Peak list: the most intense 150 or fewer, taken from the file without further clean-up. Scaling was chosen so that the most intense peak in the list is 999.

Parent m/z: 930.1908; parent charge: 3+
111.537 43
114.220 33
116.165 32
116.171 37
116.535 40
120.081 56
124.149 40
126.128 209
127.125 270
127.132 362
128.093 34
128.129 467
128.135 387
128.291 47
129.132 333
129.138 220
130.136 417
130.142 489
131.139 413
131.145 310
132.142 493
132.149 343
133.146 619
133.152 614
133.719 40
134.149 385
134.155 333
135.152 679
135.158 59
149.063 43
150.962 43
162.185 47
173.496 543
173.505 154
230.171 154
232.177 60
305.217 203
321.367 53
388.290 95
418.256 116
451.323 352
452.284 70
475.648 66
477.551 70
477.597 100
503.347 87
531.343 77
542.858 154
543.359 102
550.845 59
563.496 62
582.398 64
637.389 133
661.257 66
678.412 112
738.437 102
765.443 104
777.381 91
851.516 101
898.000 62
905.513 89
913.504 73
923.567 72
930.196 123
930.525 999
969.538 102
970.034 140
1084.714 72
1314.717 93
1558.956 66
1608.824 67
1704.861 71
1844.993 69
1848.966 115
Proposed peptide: (+304.21)-FSLK(+304.21)PYTSFEELTGEK(+304.21) (very likely, 90%)
Modified residues: a TMTpro tag on the N-terminus, a TMTpro tag on K4 and a TMTpro tag on K16
Formula: C111[13C]21H205N21[15N]6O37
Theoretical neutral mass: 2787.5516 Da
Precursor mass error: -0.4 ppm
Explained intensity: 68%
Bonds covered: 6 of 15
Protein match: Prostaglandin G/H synthase 2 (Ptgs2, Q05769)
Residues: 456-471
Taxon: Mus musculus
Observed mass: 2787.551 Da
Order taken from the database: S2-K4, P5-E11, G14-E15
Ions assigned: 120.081: imm F, 126.128: tag reporter, 127.125: tag reporter, 127.132: tag reporter, 128.129: tag reporter, 128.135: tag reporter, 129.132: tag reporter, 129.138: tag reporter, 130.136: tag reporter, 130.142: tag reporter, 131.139: tag reporter, 131.145: tag reporter, 132.142: tag reporter, 132.149: tag reporter, 133.146: tag reporter, 133.152: tag reporter, 134.149: tag reporter, 134.155: tag reporter, 135.152: tag reporter, 135.158: tag reporter, 305.217: whole tag, 451.323: y1, 452.284: b1, 542.858: b4 2+, 543.359: b4 2+ M+1, 637.389: y3, 738.437: y4, 851.516: y5, 930.196: precursor 3+, 969.538: b11 2+, 970.034: b11 2+ M+1, 1084.714: b4, 1704.861: y12

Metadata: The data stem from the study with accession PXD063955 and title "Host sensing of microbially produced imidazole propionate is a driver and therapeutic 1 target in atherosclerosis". Biological source: Mus musculus. For digestion, trypsin was used. Spectra were acquired by HCD fragmentation; the instrument was Orbitrap Fusion.